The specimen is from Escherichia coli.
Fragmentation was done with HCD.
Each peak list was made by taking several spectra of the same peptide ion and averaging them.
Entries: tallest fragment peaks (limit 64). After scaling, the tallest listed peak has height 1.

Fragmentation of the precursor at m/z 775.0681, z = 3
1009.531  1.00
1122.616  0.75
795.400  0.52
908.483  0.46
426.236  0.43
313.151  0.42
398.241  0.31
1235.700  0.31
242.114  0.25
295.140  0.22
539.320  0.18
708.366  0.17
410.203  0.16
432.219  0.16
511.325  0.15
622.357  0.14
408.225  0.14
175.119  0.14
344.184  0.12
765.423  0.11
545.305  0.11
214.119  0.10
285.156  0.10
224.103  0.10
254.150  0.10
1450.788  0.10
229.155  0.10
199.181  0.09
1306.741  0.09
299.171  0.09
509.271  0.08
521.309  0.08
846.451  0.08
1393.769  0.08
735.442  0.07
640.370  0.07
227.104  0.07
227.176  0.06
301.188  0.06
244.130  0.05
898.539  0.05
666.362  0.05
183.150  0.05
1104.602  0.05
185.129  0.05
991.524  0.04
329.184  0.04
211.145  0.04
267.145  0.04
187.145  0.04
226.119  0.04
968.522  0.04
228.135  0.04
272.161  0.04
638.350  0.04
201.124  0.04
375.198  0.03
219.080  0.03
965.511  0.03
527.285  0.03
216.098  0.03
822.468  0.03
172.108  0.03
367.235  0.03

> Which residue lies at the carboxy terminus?
Arginine (R)

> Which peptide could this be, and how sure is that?
ACRSMLNPGSALLTLSYLGAER
Match probability: 99%

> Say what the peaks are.
mz,ion
175.119,y1
375.198,y3
432.219,y4
545.305,y5
708.366,y6
795.400,y7
908.483,y8
1009.531,y9
1122.616,y10
1235.700,y11
1306.741,y12
1393.769,y13
1450.788,y14
991.524,y9-H2O
1104.602,y10-H2O
765.423,y15-H2O 2+
185.129,AL internal
199.181,LL-CO internal
201.124,LS internal
216.098,GSA internal
219.080,SM internal
224.103,PGS-H2O internal
227.176,LL internal
228.135,LN internal
242.114,PGS internal
254.150,SAL-H2O internal
272.161,SAL internal
313.151,PGSA internal
329.184,GSAL internal
426.236,PGSAL internal
539.320,PGSALL internal

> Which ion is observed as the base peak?
That's y9 at m/z 1009.531, in other words the last 9 residues (TLSYLGAER), charge 1+.